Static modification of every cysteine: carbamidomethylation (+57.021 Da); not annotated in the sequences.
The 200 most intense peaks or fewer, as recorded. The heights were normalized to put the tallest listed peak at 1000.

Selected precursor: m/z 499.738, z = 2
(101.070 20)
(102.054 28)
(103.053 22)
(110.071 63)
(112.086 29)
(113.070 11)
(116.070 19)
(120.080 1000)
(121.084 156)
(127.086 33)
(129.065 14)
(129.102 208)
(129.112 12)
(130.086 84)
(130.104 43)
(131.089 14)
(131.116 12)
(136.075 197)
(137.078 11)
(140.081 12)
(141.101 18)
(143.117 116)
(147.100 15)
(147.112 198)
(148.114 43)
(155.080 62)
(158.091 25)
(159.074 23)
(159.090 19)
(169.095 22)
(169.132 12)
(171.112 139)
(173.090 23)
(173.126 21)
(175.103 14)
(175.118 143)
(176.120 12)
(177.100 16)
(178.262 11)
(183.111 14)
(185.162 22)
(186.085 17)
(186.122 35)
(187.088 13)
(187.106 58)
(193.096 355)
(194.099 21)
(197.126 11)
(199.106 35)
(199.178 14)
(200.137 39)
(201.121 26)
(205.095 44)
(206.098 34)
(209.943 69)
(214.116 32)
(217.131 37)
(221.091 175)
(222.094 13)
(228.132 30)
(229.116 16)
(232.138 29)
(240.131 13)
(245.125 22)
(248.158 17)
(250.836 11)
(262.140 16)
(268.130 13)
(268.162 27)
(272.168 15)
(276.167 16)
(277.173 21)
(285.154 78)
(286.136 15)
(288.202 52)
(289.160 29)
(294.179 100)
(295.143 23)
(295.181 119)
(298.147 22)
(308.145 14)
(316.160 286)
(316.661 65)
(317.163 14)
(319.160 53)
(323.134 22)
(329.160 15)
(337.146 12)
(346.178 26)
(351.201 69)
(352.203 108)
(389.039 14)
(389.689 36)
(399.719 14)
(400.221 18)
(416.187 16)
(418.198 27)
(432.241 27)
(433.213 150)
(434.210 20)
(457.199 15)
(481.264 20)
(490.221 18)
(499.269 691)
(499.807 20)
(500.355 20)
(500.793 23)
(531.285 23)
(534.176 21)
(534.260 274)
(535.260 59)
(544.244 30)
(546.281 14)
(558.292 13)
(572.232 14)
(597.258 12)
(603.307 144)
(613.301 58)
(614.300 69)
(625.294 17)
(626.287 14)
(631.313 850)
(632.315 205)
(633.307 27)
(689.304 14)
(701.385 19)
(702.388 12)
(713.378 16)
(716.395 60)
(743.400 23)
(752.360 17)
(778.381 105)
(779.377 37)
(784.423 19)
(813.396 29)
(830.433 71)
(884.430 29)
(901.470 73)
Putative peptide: GYFPTSGNR 99%
Modifications: none; Calculated monoisotopic mass: 997.4617 Da; Bond coverage: 7 of 8; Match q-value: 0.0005; Precursor neutral mass: 997.461 Da
Interpreted peaks: 175.118 y1, 289.160 y2, 346.178 y3, 433.213 y4, 534.260 y5, 631.313 y6, 316.160 y6++, 778.381 y7, 389.689 y7++, 221.091 b2, 158.091 y1-NH3, 416.187 y4-NH3, 613.301 y6-H2O, 193.096 a2, 171.112 int PT-CO, 199.106 int PT, 217.131 int FP-CO, 245.125 int FP, 268.130 int PTS-H2O, 286.136 int PTS, 457.199 int PTSGN, 112.086 imm R-NH3, 120.080 imm F, 129.112 imm R, 136.075 imm Y, 121.084 imm F iso1, 137.078 imm Y iso1, 176.120 y1 iso1, 194.099 a2 iso1, 222.094 b2 iso1, 316.661 y6++ iso1, 317.163 y6++ iso2, 535.260 y5 iso1, 632.315 y6 iso1

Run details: Peptides were produced with trypsin as the protease. The measurements were made on Q Exactive HF-X.